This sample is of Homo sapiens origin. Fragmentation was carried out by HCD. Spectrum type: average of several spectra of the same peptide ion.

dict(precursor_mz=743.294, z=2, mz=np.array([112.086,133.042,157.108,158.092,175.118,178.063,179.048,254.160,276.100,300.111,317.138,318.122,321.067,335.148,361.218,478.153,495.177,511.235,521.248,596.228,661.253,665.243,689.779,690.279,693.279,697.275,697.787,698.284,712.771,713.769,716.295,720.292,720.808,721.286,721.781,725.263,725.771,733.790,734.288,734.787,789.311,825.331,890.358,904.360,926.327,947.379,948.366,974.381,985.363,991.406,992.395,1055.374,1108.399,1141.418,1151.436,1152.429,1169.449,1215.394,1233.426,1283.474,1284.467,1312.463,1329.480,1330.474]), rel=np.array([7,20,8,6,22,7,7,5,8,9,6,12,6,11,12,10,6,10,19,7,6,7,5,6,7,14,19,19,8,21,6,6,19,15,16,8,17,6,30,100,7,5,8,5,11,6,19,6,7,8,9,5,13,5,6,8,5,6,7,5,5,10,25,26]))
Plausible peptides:
* RPSC[Carbamidomethyl]C[Carbamidomethyl]QTTC[Carbamidomethyl]C[Carbamidomethyl]R, 99%
Modifications: carbamidomethylation on C4, carbamidomethylation on C5, carbamidomethylation on C9 and carbamidomethylation on C10
Identified fragments: 112.086 = immonium R-NH3; 133.042 = immonium C(cam); 157.108 = y1-H2O; 158.092 = y1-NH3; 175.118 = y1; 254.160 = b2; 317.138 = y2-H2O; 318.122 = y2-NH3; 321.067 = internal C[Carbamidomethyl]C[Carbamidomethyl]; 335.148 = y2; 478.153 = y3-NH3; 495.177 = y3; 596.228 = y4; 661.253 = b5; 665.243 = y10 2+; 697.275 = y5; 734.288 = precursor-H2O 2+; 789.311 = b6; 825.331 = y6; 890.358 = b7; 974.381 = b8-NH3; 985.363 = y7; 991.406 = b8; 992.395 = b8 isotope; 1151.436 = b9; 1152.429 = b9 isotope; 1215.394 = y9-NH3; 1329.480 = y10; 1330.474 = y10 isotope